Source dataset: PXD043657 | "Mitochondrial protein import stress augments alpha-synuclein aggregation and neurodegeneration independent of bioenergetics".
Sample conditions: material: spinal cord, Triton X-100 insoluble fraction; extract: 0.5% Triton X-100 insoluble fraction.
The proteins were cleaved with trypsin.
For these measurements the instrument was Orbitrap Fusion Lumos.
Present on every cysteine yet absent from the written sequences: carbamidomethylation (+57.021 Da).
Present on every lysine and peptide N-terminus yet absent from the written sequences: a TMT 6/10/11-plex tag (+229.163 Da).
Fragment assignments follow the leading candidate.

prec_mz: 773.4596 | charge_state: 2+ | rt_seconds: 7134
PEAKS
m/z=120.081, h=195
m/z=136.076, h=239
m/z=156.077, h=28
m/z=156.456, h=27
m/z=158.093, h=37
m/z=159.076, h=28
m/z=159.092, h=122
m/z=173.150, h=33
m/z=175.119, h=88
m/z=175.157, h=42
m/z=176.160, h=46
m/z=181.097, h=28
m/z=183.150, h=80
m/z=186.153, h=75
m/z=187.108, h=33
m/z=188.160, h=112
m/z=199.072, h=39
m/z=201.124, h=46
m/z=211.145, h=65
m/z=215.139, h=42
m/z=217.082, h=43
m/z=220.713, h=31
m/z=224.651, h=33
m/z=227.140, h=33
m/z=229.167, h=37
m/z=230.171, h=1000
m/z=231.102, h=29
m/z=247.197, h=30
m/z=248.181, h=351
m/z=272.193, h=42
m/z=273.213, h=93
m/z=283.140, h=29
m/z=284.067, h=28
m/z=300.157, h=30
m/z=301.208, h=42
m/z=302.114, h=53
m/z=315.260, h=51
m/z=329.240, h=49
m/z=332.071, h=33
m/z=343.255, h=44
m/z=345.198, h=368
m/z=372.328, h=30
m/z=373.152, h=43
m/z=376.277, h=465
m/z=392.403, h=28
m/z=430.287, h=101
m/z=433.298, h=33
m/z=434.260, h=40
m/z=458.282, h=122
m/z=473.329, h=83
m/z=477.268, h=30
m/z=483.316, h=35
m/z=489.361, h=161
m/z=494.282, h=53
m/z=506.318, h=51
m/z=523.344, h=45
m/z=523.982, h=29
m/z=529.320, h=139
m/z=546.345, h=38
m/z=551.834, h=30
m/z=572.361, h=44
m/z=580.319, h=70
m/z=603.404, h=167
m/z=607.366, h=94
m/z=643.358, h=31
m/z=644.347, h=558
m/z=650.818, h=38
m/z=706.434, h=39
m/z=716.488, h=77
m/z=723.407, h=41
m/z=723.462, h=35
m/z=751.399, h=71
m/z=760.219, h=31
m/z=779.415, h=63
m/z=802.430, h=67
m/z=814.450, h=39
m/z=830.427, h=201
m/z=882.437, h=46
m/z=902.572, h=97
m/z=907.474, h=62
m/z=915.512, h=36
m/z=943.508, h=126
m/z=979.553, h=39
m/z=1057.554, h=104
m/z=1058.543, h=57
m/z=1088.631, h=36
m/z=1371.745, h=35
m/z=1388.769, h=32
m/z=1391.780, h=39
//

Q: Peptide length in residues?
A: It has 9 residues.

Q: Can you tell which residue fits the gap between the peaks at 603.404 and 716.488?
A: Observed 113.084, residue mass 113.084, matched to leucine or isoleucine (L/I).

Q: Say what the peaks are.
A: 376.277 y_1, 489.361 y_2, 603.404 y_3, 716.488 y_4, 902.572 y_5, 1088.631 y_7, 345.198 b_1, 458.282 b_2, 529.320 b_3, 644.347 b_4, 830.427 b_5, 943.508 b_6, 1057.554 b_7, 430.287 a_2, 802.430 a_5, 915.512 a_6, 300.157 int(LAD), 373.152 int(ADW), 159.092 imm W, 230.171 whole tag

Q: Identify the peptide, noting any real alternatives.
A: DLADWLNIK (high, 99%)